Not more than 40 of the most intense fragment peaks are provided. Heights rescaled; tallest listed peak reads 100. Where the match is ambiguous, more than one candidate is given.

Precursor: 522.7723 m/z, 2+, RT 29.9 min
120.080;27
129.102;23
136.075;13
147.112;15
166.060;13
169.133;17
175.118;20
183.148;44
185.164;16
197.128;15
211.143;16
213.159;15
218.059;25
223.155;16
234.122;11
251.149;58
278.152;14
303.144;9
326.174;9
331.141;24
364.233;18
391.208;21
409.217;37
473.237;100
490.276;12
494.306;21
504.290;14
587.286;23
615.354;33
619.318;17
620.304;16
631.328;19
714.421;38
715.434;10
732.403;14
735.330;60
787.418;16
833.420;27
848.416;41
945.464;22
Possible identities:
* VPIDVNEMK [0.99]
PTMs: none; Precursor mass error: -2.0 ppm; Protein: cysteine desulfurase (nfs-1, O61741); Organism: Caenorhabditis elegans; Neutral mass: 1043.530 Da; Order not fixed by the main ion series: V5-E7
Interpreted peaks:
129.10: y1-H2O
147.11: y1
169.13: a2
197.13: b2
278.15: y2
473.24: y8++
620.30: y5
735.33: y6
848.42: y7
945.46: y8

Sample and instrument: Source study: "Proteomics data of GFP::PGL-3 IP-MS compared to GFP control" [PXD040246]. The material is from Caenorhabditis elegans. Sample details: material: embryos; treatment: heat stress (26 °C); extract: GFP-Trap immunoprecipitation. The peptides result from digestion with trypsin. Precursors were fragmented using HCD; instrument: Orbitrap Exploris 480.